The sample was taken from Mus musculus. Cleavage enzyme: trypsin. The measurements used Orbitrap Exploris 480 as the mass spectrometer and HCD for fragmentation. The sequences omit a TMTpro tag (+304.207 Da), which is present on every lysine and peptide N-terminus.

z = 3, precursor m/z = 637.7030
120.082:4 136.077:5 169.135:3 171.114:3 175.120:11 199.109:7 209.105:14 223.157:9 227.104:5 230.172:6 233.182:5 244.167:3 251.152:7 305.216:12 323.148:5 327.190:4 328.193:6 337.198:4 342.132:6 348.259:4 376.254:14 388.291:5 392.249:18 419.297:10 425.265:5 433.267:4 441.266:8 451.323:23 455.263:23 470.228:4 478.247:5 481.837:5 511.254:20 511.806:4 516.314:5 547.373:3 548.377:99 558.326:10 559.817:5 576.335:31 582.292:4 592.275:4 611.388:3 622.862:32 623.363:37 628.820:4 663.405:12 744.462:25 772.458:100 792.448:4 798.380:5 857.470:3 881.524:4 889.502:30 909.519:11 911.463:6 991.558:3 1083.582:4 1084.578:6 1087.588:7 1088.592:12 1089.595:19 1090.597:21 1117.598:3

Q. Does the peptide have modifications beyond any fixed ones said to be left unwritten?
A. No, there is none to report.

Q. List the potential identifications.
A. SPSPVHLPEDPK (secure, 99%)

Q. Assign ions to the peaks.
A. 772.46 b5 | 548.38 y2 | 576.34 b3 | 889.50 y5 | 744.46 a5 | 455.26 b6++ | 451.32 y1 | 392.25 b1 | 305.22 whole tag | 663.41 y3 | 909.52 b6 | 558.33 b3-H2O | 223.16 internal HL-CO | 199.11 internal PE-CO | 251.15 internal HL | 342.13 internal PED | 227.10 internal PE | 511.81 b7++ | 881.52 a6 | 792.45 y4